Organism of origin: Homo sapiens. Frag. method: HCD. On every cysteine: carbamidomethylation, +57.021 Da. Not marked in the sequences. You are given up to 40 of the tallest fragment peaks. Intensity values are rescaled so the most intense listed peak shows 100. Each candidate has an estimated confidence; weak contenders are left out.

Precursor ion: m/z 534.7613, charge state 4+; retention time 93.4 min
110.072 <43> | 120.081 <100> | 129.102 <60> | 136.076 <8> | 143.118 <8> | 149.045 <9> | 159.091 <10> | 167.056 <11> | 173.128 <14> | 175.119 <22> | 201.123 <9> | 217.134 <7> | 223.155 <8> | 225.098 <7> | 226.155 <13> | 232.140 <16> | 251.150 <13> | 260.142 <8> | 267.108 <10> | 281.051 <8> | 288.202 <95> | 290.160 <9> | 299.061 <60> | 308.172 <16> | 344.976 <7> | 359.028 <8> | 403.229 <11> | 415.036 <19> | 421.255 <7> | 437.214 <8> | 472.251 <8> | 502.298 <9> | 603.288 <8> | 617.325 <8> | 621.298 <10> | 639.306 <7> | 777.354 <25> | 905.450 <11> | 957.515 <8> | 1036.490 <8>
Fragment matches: y(1) 175.119, y(2) 288.202, y(3) 403.229, y(4) 502.298, y(5) 617.325, y(6) 777.354, y(7) 905.450, y(8) 1036.490, b(3) 308.172, b(4) 437.214, b(6) 639.306, b(3)-H2O 290.160, b(6)-H2O 621.298, a(2) 143.118, int SI-CO 173.128, int SI 201.123, int IH-CO 223.155, int IH 251.150, int MK 260.142, int HE 267.108, imm. H 110.072, imm. F 120.081
Rank 1: GIHETTFNSIMKCDVDIR
Reliability: very strong, 99%
Close rivals: none
Calculated mass: 2135.0140 Da
Precursor mass error: +1.0 ppm
Matched intensity: 62%
Neutral mass: 2135.016 Da